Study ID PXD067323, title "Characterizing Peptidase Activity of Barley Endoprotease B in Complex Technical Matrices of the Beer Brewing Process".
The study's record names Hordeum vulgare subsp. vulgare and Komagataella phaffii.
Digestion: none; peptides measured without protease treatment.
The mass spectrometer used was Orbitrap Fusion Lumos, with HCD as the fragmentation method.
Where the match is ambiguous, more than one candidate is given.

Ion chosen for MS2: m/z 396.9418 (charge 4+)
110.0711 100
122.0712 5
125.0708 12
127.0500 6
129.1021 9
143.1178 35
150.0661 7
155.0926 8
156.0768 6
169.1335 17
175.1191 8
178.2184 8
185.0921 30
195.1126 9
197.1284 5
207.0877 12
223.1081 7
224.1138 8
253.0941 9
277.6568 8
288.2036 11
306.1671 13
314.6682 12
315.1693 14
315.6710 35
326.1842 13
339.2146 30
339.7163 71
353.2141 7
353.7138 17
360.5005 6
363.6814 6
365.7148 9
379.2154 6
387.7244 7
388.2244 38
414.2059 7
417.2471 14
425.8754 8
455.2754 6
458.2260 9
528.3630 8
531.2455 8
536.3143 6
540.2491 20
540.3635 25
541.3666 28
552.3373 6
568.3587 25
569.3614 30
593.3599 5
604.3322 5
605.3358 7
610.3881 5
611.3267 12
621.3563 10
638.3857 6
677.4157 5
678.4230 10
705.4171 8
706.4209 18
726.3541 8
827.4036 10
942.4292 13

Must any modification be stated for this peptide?
No, none.

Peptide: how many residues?
Its length is 14 residues.

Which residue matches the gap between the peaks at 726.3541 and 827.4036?
The spacing comes out at 101.0495. That corresponds to threonine (T), residue mass 101.0477.

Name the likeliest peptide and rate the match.
DPPPVHDTDGHELR (confidence 99%)

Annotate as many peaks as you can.
ion	m/z
immonium H	110.0711
a2	185.0921
y9 2+	540.2491
y3	417.2471
y8	942.4292
y5 2+	306.1671
y5	611.3267
y2	288.2036
y7	827.4036
y12 3+	458.2260
y11 3+	425.8754
y4 2+	277.6568
y6	726.3541
y9-H2O 2+	531.2455
y1	175.1191
y7 2+	414.2059
y6 2+	363.6814
y9 3+	360.5005

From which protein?
Predicted protein (LOC123430560, F2E8J4, Hordeum vulgare), residues 25 to 38.

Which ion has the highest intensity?
The m/z 110.0711 peak is immonium H, meaning the immonium ion of histidine.